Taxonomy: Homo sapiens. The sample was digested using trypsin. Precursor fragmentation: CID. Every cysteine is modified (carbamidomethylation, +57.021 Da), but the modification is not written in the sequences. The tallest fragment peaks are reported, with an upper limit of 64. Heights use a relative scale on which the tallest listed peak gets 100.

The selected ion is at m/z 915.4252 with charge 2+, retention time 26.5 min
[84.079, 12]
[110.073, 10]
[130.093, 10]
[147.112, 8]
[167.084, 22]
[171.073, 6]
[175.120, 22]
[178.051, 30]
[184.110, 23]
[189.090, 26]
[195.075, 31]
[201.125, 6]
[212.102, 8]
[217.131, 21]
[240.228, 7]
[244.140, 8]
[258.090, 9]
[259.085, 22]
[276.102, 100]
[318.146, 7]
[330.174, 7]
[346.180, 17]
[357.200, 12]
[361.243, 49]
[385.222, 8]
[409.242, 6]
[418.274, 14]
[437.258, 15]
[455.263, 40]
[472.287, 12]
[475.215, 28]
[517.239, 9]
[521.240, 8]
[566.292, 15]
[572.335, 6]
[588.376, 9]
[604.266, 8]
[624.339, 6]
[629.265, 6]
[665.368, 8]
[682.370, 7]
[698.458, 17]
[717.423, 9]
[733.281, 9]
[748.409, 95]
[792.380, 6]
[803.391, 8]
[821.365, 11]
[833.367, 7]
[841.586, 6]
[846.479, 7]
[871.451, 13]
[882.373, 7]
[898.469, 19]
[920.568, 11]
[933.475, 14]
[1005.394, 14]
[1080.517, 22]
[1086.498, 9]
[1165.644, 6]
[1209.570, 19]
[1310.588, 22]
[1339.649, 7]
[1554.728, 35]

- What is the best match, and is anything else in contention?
  QM[+15.9949]PFTEM[+15.9949]SEENITIK (99%)

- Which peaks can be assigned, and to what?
  147.112 (y1) | 361.243 (y3) | 588.376 (y5) | 717.423 (y6) | 933.475 (y8) | 1080.517 (y9) | 1209.570 (y10) | 1554.728 (y13) | 276.102 (b2) | 212.102 (b2-64) | 258.090 (b2-18) | 733.281 (b6-17) | 475.215 (internal PFTE) | 84.079 (K-17 immonium)

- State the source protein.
  DNA mismatch repair protein Msh2 (MSH2, P43246), residues 893 to 907.

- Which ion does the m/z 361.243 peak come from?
  The ion observed at m/z 361.243 is y3. It represents the last 3 residues (TIK), charge 1+.

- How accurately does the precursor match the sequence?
  Since the calculated m/z is 915.4184, the error works out to +7.4 ppm.